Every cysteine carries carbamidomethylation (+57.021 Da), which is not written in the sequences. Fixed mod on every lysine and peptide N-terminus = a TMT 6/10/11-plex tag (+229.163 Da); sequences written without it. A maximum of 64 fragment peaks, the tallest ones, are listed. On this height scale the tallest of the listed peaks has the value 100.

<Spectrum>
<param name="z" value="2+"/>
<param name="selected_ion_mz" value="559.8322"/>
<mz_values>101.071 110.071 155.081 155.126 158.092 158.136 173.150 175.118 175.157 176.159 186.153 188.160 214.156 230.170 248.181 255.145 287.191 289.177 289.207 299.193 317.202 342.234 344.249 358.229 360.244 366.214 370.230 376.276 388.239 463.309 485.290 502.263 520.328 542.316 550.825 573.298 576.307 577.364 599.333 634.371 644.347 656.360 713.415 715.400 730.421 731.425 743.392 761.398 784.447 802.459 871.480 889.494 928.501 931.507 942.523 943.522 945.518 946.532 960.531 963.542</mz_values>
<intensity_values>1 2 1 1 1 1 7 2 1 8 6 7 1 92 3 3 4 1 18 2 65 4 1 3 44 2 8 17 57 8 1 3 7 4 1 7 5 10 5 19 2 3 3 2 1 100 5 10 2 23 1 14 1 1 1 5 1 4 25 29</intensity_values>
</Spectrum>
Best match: SAPGGGSK (confidence 99%)
Modified residues: only the fixed ones
Theoretical neutral mass: 1117.6497 Da
Precursor mass error: +0.1 ppm
Backbone bonds with an ion: 7 of 7
Protein match: Nucleophosmin (NPM1, P06748)
Residues: 143-150
Observed mass: 1117.650 Da
Interpreted peaks:
155.081  PG internal
230.170  intact tag
289.177  y4++
289.207  a1
317.202  b1
360.244  a2
366.214  y6++
370.230  b2-H2O
376.276  y1
388.239  b2
463.309  y2
485.290  b3
520.328  y3
542.316  b4
550.825  parent-H2O++
599.333  b5
634.371  y5
656.360  b6
713.415  y6-H2O
731.425  y6
743.392  b7
784.447  y7-H2O
802.459  y7

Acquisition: Source organism: Homo sapiens. Sample conditions: material: lysate mix of HEK293, K-562, HepG2 cells and placenta; method: kinobeads pull-down, TMT labelled. Proteins were digested with trypsin.